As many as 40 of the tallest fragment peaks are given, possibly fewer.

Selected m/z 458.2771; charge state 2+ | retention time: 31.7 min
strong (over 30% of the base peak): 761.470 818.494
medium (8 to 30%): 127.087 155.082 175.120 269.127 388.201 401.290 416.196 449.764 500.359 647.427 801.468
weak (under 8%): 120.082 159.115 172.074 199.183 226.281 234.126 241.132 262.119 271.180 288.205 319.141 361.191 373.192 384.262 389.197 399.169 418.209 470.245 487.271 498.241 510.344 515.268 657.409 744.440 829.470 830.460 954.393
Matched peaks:
175.120  y1
288.205  y2
401.290  y3
500.359  y4
647.427  y5
761.470  y6
818.494  y7
155.082  b2
269.127  b3
416.196  b4
515.268  b5
271.180  y2-17
384.262  y3-17
744.440  y6-17
801.468  y7-17
399.169  b4-17
498.241  b5-17
127.087  a2
241.132  a3
388.201  a4
487.271  a5
449.764  p-17^2+
172.074  int GN
234.126  int NF-28
262.119  int NF
319.141  int GNF
361.191  int NFV
418.209  int GNFV
120.082  immonium F
Plausible peptides:
* PGNFVILR, near certain, 99%
Modified residues: none; Elemental formula: C43H70N12O10; Calculated monoisotopic mass: 914.5338 Da; Share of listed intensity explained: 93%; Bonds covered: 7 of 7; From protein: Sulfide/dihydroorotate dehydrogenase-like FAD/NAD-binding protein (C3Y92_04745, A0A4P6HHU1); Precursor neutral mass: 914.540 Da

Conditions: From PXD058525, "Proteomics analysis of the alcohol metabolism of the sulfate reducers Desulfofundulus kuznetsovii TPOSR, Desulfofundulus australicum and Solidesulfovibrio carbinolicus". Conditions of this sample: material: cells; genotype: wild type; treatment: electron donor: ethanol; dose: 20 mM; medium: sulfate basal medium with cobalt and vitamin B12; time: mid-exponential phase. The digestion used trypsin. Fragmentation was carried out by HCD, with Orbitrap Exploris 480 as the instrument.